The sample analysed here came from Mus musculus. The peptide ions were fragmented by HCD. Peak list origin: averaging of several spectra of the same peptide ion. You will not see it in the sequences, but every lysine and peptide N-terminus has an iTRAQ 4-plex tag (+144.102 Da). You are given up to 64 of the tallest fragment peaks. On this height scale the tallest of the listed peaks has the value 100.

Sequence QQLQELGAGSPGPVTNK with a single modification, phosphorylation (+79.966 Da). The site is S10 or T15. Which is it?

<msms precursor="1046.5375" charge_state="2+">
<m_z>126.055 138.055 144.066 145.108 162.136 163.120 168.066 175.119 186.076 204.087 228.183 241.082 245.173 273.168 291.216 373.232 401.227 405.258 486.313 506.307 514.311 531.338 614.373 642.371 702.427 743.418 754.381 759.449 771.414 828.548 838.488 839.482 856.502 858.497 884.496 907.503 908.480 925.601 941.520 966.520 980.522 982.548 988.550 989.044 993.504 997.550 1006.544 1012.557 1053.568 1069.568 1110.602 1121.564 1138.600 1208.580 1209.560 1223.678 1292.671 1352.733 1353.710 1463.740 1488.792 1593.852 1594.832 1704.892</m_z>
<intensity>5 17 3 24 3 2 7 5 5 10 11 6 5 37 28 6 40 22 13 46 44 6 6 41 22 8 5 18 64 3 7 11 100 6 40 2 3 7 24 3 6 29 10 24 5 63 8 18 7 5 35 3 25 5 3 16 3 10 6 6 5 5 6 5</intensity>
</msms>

When tested against y3+ at 506.307, y5+ at 702.427 and y7+ at 856.502, the placement at S10 holds and the placement at T15 does not. The site is S10: QQLQELGAGS(ph)PGPVTNK.

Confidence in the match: 0.99
Fragment matches: 856.502 y7+; 771.414 b5+; 997.550 precursor-H3PO4++; 506.307 y3+; 514.311 b3+; 642.371 b4+; 884.496 b6+; 401.227 b2+; 273.168 b1+; 1110.602 y11-H3PO4+; 982.548 y9-H3PO4+; 291.216 y1+; 1138.600 b10-H3PO4+; 145.108 whole tag; 941.520 b7+; 702.427 y5+; 405.258 y2+; 1012.557 b8+; 759.449 y6+; 1223.678 y12-H3PO4+; 486.313 a3+; 839.482 y7-NH3+; 1352.733 y13-H3PO4+; 743.418 a5+; 838.488 y7-H2O+; 373.232 a2+; 614.373 a4+; 1069.568 b9+; 245.173 a1+; 1488.792 b14-H3PO4+; 1208.580 y11+; 754.381 b5-NH3+; 1292.671 b12-H3PO4+